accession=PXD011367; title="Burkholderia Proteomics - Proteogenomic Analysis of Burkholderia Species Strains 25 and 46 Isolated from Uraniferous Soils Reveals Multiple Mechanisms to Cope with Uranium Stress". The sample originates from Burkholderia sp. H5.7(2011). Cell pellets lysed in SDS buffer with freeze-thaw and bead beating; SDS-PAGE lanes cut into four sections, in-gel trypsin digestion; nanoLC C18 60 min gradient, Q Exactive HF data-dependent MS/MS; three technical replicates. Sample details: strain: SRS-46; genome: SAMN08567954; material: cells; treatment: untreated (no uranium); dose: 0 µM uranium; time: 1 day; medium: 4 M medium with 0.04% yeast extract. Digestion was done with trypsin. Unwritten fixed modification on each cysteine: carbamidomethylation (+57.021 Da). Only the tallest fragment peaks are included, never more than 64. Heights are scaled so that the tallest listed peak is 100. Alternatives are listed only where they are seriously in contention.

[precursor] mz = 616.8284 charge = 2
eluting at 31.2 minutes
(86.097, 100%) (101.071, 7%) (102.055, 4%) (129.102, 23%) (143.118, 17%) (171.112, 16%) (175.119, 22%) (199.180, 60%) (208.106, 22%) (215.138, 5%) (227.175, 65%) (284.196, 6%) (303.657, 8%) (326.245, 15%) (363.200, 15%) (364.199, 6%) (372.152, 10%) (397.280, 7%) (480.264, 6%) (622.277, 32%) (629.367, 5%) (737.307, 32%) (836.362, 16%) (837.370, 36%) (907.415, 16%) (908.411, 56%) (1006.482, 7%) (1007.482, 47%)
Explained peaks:
86.097	immonium L/I
143.118	int(VA-CO)
171.112	int(VA)
175.119	y1+
199.180	a2+
227.175	b2+
284.196	int(LVA)
326.245	b3+
363.200	y3+
397.280	b4+
622.277	y6+
737.307	y7+
907.415	y9+
1006.482	y10+
Candidate: ILVAVDGSDTSR (confident)
Backbone bonds with an ion: 7 of 11
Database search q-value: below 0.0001
Observed mass: 1231.642 Da